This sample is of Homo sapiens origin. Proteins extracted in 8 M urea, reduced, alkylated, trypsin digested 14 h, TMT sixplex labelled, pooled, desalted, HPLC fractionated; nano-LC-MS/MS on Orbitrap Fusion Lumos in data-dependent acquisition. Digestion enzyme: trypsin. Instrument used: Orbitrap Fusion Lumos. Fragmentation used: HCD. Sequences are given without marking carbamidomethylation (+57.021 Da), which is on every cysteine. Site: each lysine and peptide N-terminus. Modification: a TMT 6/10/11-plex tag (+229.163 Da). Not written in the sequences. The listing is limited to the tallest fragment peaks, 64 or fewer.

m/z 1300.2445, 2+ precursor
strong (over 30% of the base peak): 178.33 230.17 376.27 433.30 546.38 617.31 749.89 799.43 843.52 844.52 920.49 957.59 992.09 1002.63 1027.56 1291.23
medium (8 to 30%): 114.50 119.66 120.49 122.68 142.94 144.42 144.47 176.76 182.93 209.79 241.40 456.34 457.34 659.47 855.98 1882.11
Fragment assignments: 376.27 (y1+ +K), 433.30 (y2+ +G), 546.38 (y3+ +I), 659.47 (y4+ +L), 1002.63 (y7+ +IET), 992.09 (y13++), 617.31 (b4+), 749.89 (b9++), 799.43 (b10++ +V), 855.98 (b11++ +I), 920.49 (b12++ +E), 1027.56 (b14++ +TL), 1291.23 (precursor-H2O++), 230.17 (whole tag)
ID: GTNDMKQQHVIETLIGK
Estimated probability: 0.99
Chemical formula: C105[13C]12H198N27[15N]3O33S | Monoisotopic mass: 2598.4772 Da | Intensity explained: 51% | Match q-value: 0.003 | Protein match: T-complex protein 1 subunit epsilon (CCT5, P48643) | Neutral mass: 2598.474 Da